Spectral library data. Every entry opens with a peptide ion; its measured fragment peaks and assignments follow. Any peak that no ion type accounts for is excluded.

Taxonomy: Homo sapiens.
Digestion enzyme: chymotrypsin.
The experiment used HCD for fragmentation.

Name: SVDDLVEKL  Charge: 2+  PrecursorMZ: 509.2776
114.0917 (3) (y1-H2O)
132.1023 (2) (y1)
159.1132 (100) (a2)
187.1082 (27) (b2)
201.1238 (1) (int. DL-CO)
213.1602 (1) (int. LV)
229.1189 (3) (int. DL)
231.0618 (2) (int. DD)
240.1349 (13) (int. EK-H2O)
243.1710 (1) (y2-NH3)
258.1454 (5) (int. EK)
260.1975 (16) (y2)
302.1356 (4) (b3)
328.1877 (2) (int. DLV)
342.2035 (1) (int. LVE)
344.1463 (15) (int. DDL)
357.2142 (2) (int. VEK)
371.2299 (6) (y3-H2O)
389.2406 (12) (y3)
399.1523 (2) (b4-H2O)
417.1629 (4) (b4)
443.2150 (10) (int. VDDL)
457.2307 (1) (int. DLVE)
488.3094 (9) (y4)
502.2523 (2) (a5)
512.2367 (3) (b5-H2O)
530.2473 (2) (b5)
601.3936 (7) (y5)
716.4207 (9) (y6)
813.4373 (4) (y7-H2O)
831.4478 (58) (y7)
930.5164 (1) (y8)
Confidence in the match: 99%

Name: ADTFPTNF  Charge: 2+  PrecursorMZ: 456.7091
120.0811 (100) (F immonium)
159.0768 (18) (a2)
166.0866 (55) (y1)
171.1132 (12) (int. PT-CO)
181.0975 (11) (int. PT-H2O)
187.0717 (29) (b2)
199.0717 (5) (int. DT-H2O)
199.1081 (17) (int. PT)
216.0983 (10) (int. TN)
217.0823 (5) (int. DT)
221.1289 (13) (int. TF-CO)
231.1133 (4) (int. TF-H2O)
249.1239 (5) (int. TF)
263.1031 (20) (y2-NH3)
270.1089 (43) (b3-H2O)
280.1298 (22) (y2)
288.1197 (39) (b3)
295.1408 (16) (int. PTN-H2O)
313.1515 (19) (int. PTN)
363.1671 (3) (y3-H2O)
364.1511 (7) (y3-NH3)
381.1777 (6) (y3)
407.1935 (8) (a4)
417.1779 (21) (b4-H2O)
435.1885 (7) (b4)
460.2202 (8) (y4-H2O)
461.2041 (18) (y4-NH3)
478.2308 (35) (y4)
514.2309 (4) (b5-H2O)
625.2990 (3) (y5)
Confidence in the match: 99%

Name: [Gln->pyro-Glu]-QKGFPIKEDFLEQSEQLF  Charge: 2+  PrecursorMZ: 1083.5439
166.0864 (40) (y1)
217.0822 (14) (int. SE)
240.0982 (20) (int. EQ-H2O)
240.1346 (24) (b2)
242.1502 (20) (int. QL)
258.1088 (26) (int. EQ)
279.1708 (20) (y2)
327.1307 (19) (int. EQS-H2O)
345.1412 (53) (int. EQS)
389.2190 (31) (y3-H2O)
407.2299 (23) (y3)
416.2304 (42) (a4)
444.2252 (93) (b4)
458.2257 (24) (int. LEQS)
473.2003 (17) (int. QSEQ)
626.3675 (31) (a6)
654.3624 (100) (b6)
730.3781 (18) (int. PIKEDF)
772.3951 (17) (b13²⁺)
772.8964 (20) (b13²⁺ iso1)
782.4580 (21) (b7)
815.9097 (15) (b14²⁺)
871.4282 (16) (b15-H2O²⁺)
880.4324 (27) (b15²⁺)
880.9349 (38) (b15²⁺ iso1)
911.5010 (17) (b8)
935.9550 (29) (b16-NH3²⁺)
944.4619 (72) (b16²⁺)
944.9630 (96) (b16²⁺ iso1)
1001.0040 (27) (b17²⁺)
1026.5273 (45) (b9)
1075.0370 (20) (parent-NH3²⁺)
1173.5958 (35) (b10)
1286.6799 (82) (b11)
1415.7234 (79) (b12)
1512.7273 (19) (y12)
1543.7814 (63) (b13)
1630.8143 (23) (b14)
1722.8623 (25) (y14)
1759.8578 (34) (b15)
1760.8594 (42) (b15 iso1)
Confidence in the match: 99%

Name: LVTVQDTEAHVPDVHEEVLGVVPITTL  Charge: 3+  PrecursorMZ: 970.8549
175.1081 (9) (int. TT-CO)
183.1496 (24) (int. PI-CO)
185.0925 (10) (int. TT-H2O)
185.1653 (7) (a2)
203.1031 (32) (int. TT)
211.1446 (21) (int. PI)
213.1603 (8) (b2)
215.1395 (8) (y2-H2O)
233.1502 (34) (y2)
294.1822 (33) (int. PIT-H2O)
312.1928 (30) (int. PIT)
314.2085 (6) (b3)
316.1878 (10) (y3-H2O)
334.1984 (22) (y3)
395.2666 (5) (b4-H2O)
413.2410 (9) (int. PITT)
526.3254 (8) (y5-H2O)
544.3361 (79) (y5)
643.4047 (9) (y6)
821.4183 (6) (b15²⁺)
885.9394 (8) (b16²⁺)
950.4608 (37) (b17²⁺)
999.9951 (47) (b18²⁺)
1047.5374 (5) (b19-H2O²⁺)
1056.5372 (37) (b19²⁺)
1076.5444 (12) (b10-H2O)
1085.0485 (92) (b20²⁺)
1094.5510 (13) (b10)
1125.5758 (6) (b21-H2O²⁺)
1134.5825 (100) (b21²⁺)
1175.6138 (17) (b11-H2O)
1184.1166 (87) (b22²⁺)
1193.6195 (35) (b11)
1289.1862 (6) (b24²⁺)
1405.6992 (12) (b13)
1504.7678 (6) (b14)
Confidence in the match: 99%

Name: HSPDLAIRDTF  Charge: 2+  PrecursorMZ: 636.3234
197.1039 (12) (a2)
225.0989 (76) (b2)
503.2623 (4) (b9²⁺)
524.2790 (4) (y9²⁺)
553.7851 (3) (b10²⁺)
567.7949 (2) (y10²⁺)
627.3193 (69) (parent-H2O²⁺)
651.3482 (4) (y5)
722.3854 (6) (y6)
835.4696 (19) (y7)
950.4968 (6) (y8)
1047.5498 (100) (y9)
1134.5819 (23) (y10)
Confidence in the match: 99%